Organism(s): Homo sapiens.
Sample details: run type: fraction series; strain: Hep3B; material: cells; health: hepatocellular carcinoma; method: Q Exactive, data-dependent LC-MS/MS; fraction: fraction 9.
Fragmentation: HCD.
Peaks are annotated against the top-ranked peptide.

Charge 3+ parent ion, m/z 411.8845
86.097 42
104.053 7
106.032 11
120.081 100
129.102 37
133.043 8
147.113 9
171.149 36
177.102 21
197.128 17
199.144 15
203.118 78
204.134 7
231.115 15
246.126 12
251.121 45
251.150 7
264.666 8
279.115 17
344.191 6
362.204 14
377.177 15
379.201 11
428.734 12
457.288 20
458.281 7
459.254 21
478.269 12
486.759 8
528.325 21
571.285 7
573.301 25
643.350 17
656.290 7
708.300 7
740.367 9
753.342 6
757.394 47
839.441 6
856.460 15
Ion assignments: 104.05: M immonium | 120.08: F immonium | 129.10: y1-H2O+ | 147.11: y1+ | 171.15: int VV-CO | 199.14: int VV | 231.12: int MV | 251.12: a2+ | 264.67: y5++ | 279.12: b2+ | 379.20: y7++ | 428.73: y8++ | 457.29: y4+ | 478.27: y9++ | 528.33: y5+ | 643.35: y6+ | 740.37: y7-NH3+ | 757.39: y7+ | 839.44: y8-NH3+ | 856.46: y8+
Putative IDs:
1) FMVVNDAGRPK	99%
Chemical formula: C54H88N16O15S | Calculated mass: 1232.6336 Da | Error: -1.5 ppm | Explained intensity: 59% | Bond coverage: 7 of 10 | From protein: Heat shock cognate 71 kDa protein (HSPA8, P11142) | Residues: 92-102 | Protein's organism: Homo sapiens | Stretches of unproven order: F1-M2, G8-P10